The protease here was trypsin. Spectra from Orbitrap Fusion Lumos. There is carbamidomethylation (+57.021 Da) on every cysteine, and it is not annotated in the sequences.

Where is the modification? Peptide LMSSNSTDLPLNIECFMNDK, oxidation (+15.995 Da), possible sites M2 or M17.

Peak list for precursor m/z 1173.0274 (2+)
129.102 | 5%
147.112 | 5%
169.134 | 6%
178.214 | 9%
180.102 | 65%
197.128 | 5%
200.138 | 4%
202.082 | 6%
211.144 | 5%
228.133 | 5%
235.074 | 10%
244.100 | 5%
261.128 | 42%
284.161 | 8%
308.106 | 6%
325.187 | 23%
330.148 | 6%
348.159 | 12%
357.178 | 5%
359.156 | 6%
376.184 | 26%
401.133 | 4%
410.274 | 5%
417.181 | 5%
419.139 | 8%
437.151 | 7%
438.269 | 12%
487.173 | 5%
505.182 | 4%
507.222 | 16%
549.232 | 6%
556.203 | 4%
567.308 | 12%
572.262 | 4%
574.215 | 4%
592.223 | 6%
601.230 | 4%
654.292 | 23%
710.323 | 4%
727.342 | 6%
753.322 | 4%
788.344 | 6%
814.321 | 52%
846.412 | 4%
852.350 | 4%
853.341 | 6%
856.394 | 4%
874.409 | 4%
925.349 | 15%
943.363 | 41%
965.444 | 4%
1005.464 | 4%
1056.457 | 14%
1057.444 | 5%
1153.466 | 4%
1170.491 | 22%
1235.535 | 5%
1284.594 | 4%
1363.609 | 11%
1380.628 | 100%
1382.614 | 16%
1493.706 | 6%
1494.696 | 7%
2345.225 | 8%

The observation of b2 at 261.128, y6 at 814.321 and y11 at 1380.628 is consistent with M2 and inconsistent with M17. Answer: M2 (LM[Oxidation]SSNSTDLPLNIECFMNDK).

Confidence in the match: near certain
Ion assignments: {"129.102": "y1-H2O", "147.112": "y1", "197.128": "b2-CH4SO", "200.138": "int LN-CO", "202.082": "int SN", "211.144": "int LP", "228.133": "int LN", "235.074": "int M[Oxidation]S", "261.128": "b2", "284.161": "b3-CH4SO", "308.106": "int CF", "325.187": "int PLN", "330.148": "b3-H2O", "348.159": "b3", "357.178": "int NIE", "359.156": "y3-NH3", "376.184": "y3", "417.181": "b4-H2O", "419.139": "int ECF-H2O", "437.151": "int ECF", "438.269": "int LPLN", "507.222": "y4", "549.232": "b5", "654.292": "y5", "727.342": "int PLNIEC", "788.344": "b8-CH4SO", "814.321": "y6", "852.350": "b8", "925.349": "y7-H2O", "943.363": "y7", "1056.457": "y8", "1153.466": "y9-NH3", "1170.491": "y9", "1363.609": "y11-NH3", "1380.628": "y11", "1493.706": "y12"}